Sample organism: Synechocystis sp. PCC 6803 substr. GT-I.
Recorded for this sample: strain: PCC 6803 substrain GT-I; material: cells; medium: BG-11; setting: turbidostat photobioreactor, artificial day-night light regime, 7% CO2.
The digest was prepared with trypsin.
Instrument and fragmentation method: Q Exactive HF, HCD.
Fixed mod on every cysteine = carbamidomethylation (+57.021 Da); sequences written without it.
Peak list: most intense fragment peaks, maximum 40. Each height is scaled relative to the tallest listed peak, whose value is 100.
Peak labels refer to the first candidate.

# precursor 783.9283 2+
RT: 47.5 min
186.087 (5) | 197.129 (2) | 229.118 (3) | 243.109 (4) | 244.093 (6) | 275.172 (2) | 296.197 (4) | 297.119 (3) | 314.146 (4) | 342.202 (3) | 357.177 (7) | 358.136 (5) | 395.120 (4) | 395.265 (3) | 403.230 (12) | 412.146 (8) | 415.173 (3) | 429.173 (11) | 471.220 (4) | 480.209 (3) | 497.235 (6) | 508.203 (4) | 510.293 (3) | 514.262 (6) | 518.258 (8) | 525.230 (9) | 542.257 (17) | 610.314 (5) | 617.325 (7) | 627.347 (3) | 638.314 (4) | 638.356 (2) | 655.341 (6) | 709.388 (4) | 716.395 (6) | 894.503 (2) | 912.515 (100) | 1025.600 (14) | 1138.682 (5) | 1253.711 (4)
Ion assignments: 186.087 -> b2, 197.129 -> PV internal, 229.118 -> DL internal, 243.109 -> NQ internal, 244.093 -> QD internal, 275.172 -> y3, 296.197 -> PVV internal, 297.119 -> b3-NH3, 314.146 -> b3, 342.202 -> DLI internal, 357.177 -> QDL internal, 358.136 -> NQD internal, 395.265 -> PVVV internal, 403.230 -> y5, 412.146 -> b4-NH3, 429.173 -> b4, 471.220 -> NQDL internal, 510.293 -> PVVVN[Deamidated] internal, 514.262 -> a5, 518.258 -> y6, 525.230 -> b5-NH3, 542.257 -> b5, 617.325 -> y7, 627.347 -> a6, 638.314 -> b6-NH3, 655.341 -> b6, 716.395 -> y8, 912.515 -> y10, 1025.600 -> y11, 1138.682 -> y12, 1253.711 -> y13
Top candidate: ANQDLIPVVVN[Deamidated]GAAGK (prob. 99%)
Modified residues: deamidation on N11
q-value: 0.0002
Source protein: 4-hydroxy-tetrahydrodipicolinate reductase (dapB, P72642)
Residues the ladder does not order: A1-N2, P7-V8, G12-A13, A14-K16